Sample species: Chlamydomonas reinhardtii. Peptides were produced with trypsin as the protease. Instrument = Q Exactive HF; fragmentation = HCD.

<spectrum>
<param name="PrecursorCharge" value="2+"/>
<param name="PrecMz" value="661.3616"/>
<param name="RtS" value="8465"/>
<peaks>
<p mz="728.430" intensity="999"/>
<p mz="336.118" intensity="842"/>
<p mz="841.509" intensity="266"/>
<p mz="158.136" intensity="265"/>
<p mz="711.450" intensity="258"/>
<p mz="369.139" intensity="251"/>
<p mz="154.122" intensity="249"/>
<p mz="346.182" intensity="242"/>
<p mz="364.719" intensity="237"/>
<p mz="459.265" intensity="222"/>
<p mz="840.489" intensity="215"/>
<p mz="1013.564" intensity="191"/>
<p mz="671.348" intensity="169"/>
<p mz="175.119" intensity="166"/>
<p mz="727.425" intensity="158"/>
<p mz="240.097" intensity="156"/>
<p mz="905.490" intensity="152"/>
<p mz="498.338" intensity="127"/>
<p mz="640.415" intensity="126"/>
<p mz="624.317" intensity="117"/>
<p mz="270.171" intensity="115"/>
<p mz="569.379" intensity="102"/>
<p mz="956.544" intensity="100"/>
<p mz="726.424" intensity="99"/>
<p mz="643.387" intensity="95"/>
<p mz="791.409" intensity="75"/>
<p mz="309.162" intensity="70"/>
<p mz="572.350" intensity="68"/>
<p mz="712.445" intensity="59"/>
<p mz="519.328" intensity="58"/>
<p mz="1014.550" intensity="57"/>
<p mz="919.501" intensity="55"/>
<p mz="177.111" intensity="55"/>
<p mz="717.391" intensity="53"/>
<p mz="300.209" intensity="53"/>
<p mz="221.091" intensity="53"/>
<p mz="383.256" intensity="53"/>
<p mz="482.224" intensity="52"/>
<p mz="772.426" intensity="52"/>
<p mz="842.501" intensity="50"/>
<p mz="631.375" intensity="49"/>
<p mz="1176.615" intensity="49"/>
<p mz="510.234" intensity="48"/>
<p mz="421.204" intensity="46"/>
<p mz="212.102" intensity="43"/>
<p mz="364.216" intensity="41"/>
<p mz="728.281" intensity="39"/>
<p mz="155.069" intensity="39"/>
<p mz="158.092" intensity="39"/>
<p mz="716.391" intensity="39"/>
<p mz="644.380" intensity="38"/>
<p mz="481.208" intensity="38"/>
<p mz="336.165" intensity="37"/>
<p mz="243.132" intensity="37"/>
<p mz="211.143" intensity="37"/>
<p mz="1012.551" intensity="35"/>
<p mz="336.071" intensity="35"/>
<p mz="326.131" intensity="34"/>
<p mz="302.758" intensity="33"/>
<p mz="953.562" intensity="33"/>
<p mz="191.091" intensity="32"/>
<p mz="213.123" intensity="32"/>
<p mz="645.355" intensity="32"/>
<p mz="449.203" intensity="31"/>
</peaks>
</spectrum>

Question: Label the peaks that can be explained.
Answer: y1 at 175.119, y4 at 498.338, y5 at 569.379, y6 at 640.415, y7 at 711.450, y8 at 840.489, y9 at 953.562, b2 at 240.097, b3 at 369.139, b4 at 482.224, y1-NH3 at 158.092, a2 at 212.102

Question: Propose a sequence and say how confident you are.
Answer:
- [Gln->pyro-Glu]-QQELEAAAPLLR (prob. 0.99)

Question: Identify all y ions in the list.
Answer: y1, y4, y5, y6, y7, y8 and y9.

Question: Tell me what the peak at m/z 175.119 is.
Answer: m/z 175.119 is identified as y1, representing the last residue (R), charge 1+.

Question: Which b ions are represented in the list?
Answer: b2, b3 and b4.